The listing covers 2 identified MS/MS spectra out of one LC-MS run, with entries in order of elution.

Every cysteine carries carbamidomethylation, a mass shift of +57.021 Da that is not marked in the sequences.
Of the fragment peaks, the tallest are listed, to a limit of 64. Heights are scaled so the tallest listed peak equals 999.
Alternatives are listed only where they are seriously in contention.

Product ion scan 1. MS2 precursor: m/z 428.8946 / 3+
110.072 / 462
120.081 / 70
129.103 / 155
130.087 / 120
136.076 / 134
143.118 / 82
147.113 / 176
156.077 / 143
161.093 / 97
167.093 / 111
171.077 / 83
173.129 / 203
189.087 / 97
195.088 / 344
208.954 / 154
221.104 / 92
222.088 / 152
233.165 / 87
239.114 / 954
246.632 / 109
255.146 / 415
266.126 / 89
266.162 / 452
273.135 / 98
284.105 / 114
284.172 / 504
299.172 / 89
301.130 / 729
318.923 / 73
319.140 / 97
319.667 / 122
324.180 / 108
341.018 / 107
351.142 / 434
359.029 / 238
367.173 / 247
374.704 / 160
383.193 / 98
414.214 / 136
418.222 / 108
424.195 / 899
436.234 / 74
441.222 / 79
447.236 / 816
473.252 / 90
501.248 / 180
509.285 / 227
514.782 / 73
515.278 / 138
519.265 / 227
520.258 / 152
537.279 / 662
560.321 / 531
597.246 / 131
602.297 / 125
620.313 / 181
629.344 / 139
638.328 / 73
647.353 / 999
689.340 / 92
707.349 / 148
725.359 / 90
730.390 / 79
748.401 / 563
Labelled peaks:
647.35 → y5
239.11 → b2
424.20 → b4
447.24 → y3
301.13 → internal YH
537.28 → b5
748.40 → y6
560.32 → y4
284.17 → y2
110.07 → imm(H)
266.16 → y2-H2O
367.17 → b3
509.29 → a5
519.27 → b5-H2O
620.31 → b6-H2O
501.25 → internal SLYH
147.11 → y1
374.70 → y6 2+
129.10 → y1-H2O
520.26 → b5-NH3
707.35 → b7-H2O
629.34 → y5-H2O
515.28 → y9-NH3 2+
414.21 → internal LYH
136.08 → imm(Y)
319.67 → b6 2+
130.09 → y1-NH3
324.18 → y5 2+
273.14 → internal YH-CO
189.09 → internal TS
161.09 → internal TS-CO
221.10 → b2-H2O
725.36 → b7
299.17 → internal QGI
266.13 → internal HQ
171.08 → internal TS-H2O
730.39 → y6-H2O
436.23 → internal HQGI
514.78 → y9-H2O 2+
638.33 → b6
Proposed peptides: {"THQGITSLYHK": 0.99}

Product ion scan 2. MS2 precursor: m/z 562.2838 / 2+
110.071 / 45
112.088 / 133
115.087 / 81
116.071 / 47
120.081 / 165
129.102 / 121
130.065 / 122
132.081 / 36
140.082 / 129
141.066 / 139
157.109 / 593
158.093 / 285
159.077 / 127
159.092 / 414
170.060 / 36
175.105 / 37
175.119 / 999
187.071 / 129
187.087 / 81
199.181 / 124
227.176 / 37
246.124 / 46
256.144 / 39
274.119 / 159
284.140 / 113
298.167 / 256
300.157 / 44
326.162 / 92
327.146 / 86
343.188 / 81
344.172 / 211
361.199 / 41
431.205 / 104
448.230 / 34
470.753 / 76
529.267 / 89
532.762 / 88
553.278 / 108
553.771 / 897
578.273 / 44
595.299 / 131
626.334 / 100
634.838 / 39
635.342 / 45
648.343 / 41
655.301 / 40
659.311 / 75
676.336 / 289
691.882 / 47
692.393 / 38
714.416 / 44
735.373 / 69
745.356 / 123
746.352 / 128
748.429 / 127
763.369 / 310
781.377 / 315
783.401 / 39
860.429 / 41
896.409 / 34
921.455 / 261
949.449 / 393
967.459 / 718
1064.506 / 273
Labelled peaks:
175.12 → y1
553.77 → precursor-NH3 2+
967.46 → y6
157.11 → y1-H2O
159.09 → imm(W)
949.45 → b6
781.38 → y5
763.37 → b5
676.34 → b4
158.09 → y1-NH3
921.46 → a6
344.17 → y2-NH3
120.08 → imm(F)
274.12 → internal SW
112.09 → imm(R-NH3)
595.30 → y4
745.36 → b5-H2O
553.28 → precursor-H2O 2+
431.21 → y3-NH3
326.16 → b2-NH3
529.27 → b3
343.19 → b2
659.31 → b4-NH3
735.37 → a5
246.12 → internal SW-CO
578.27 → y4-NH3
361.20 → y2
648.34 → a4
448.23 → y3
Proposed peptides: {"RWWFSWR": 0.99}

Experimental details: Organism of origin: Homo sapiens. Fragmentation mode: HCD.